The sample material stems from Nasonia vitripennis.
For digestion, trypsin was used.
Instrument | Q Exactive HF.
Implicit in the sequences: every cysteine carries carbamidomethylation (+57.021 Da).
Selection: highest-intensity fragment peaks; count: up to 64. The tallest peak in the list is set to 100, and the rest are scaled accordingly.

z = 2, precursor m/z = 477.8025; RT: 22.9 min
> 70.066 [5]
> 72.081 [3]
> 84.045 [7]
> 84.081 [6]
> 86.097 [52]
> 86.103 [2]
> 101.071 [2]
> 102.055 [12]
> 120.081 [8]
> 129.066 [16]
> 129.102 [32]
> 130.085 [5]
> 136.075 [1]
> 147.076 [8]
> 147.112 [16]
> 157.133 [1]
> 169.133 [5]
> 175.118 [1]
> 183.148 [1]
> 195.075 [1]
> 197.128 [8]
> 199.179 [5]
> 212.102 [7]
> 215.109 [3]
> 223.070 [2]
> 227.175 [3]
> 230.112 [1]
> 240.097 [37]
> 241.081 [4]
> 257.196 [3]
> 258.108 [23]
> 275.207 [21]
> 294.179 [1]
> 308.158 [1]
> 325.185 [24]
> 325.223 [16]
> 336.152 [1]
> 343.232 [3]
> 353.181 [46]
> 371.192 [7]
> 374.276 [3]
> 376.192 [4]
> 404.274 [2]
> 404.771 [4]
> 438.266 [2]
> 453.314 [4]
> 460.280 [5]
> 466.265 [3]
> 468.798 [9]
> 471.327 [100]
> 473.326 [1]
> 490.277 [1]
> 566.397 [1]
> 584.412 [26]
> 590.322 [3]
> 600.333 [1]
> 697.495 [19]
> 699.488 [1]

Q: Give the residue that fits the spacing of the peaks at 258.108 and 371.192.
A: A gap of 113.084 fits leucine or isoleucine (L/I), residue mass 113.084.

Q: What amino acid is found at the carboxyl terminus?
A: Lysine (K).

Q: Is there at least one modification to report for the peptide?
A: No, there is none to report.

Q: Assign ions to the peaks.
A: 147.112 = y1 +K; 275.207 = y2 +K; 374.276 = y3 +V; 471.327 = y4 +P; 584.412 = y5 +I; 697.495 = y6 +I; 258.108 = b2 +EQ; 371.192 = b3 +I; 129.102 = y1-H2O; 130.085 = y1-NH3; 257.196 = y2-H2O; 453.314 = y4-H2O; 404.771 = y7-NH3++; 240.097 = b2-H2O; 241.081 = b2-NH3; 353.181 = b3-H2O; 466.265 = b4-H2O; 102.055 = a1; 230.112 = a2; 468.798 = p-H2O++; 169.133 = int(PV-CO); 197.128 = int(PV); 199.179 = int(II-CO); 227.175 = int(II); 325.223 = int(PVK); 70.066 = immonium P; 72.081 = immonium V; 84.045 = immonium E-H2O; 84.081 = immonium K-NH3; 86.097 = immonium L/I; 101.071 = immonium Q

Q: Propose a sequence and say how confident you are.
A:
1) EQIIPVKK [0.99]

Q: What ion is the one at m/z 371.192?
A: The ion observed at m/z 371.192 is b3. It represents the first 3 residues (EQI), charge 1+.

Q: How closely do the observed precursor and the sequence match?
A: m/z (calc) = 477.8028; error = -0.5 ppm.

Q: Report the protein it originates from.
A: Phosrestin-1 (A0A7M7GE38), residues 91 to 98.

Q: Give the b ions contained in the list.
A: b2 and b3.